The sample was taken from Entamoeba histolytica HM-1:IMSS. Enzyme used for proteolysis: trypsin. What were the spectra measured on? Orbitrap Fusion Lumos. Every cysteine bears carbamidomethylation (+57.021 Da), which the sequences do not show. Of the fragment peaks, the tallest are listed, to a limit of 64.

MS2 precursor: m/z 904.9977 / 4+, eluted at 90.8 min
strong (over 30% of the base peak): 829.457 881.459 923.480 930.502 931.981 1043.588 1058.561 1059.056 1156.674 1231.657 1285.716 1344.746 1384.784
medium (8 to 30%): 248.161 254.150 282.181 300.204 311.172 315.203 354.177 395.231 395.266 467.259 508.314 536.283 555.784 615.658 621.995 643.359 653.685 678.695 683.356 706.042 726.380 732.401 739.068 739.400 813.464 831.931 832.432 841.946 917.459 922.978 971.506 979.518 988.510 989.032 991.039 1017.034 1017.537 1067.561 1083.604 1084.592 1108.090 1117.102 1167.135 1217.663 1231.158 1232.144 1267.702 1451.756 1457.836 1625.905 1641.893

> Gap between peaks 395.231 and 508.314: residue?
The observed gap, 113.083, agrees with the residue mass of leucine or isoleucine (L/I), 113.084.

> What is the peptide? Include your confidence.
* YAN[Deamidated]GEVKPIHILDPNVTLGTVVELLTPSHLFTK (0.85)

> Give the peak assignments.
y7 at 829.457, y8 at 930.502, b20-NH3²⁺ at 1059.056, y9 at 1043.588, b20-H2O²⁺ at 1058.561, y11 at 1285.716, y12 at 1384.784, b17-NH3²⁺ at 923.480, b17²⁺ at 931.981, b16²⁺ at 881.459, y10 at 1156.674, b15²⁺ M+1 at 832.432, b13 at 1451.756, b15²⁺ at 831.931, b19²⁺ M+1 at 1017.537, b13²⁺ at 726.380, b20²⁺ at 1067.561, b17-H2O²⁺ at 922.978, b21-H2O²⁺ at 1108.090, b10²⁺ at 555.784, b21²⁺ at 1117.102, int. PSHLFT at 683.356, int. PNV at 311.172, y11²⁺ at 643.359, b23²⁺ at 1231.158, y20²⁺ at 1083.604, y3 at 395.231, y11-H2O at 1267.702, b19²⁺ at 1017.034, y6 at 732.401, y2 at 248.161, y4 at 508.314, b18-H2O²⁺ at 979.518, y30-NH3²⁺ at 1625.905

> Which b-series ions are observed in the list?
b10, b13, b15, b16, b17, b19, b20, b21 and b23.

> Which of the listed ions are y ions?
y2, y3, y4, y6, y7, y8, y9, y10, y11, y12 and y20.

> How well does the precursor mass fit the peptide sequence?
The calculated value is m/z 904.9961, and the resulting error is +1.8 ppm.

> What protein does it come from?
PPi-type phosphoenolpyruvate carboxykinase 2 (PEPCK2, C4M1E4), residues 529 to 561 (shared; other genes: 1).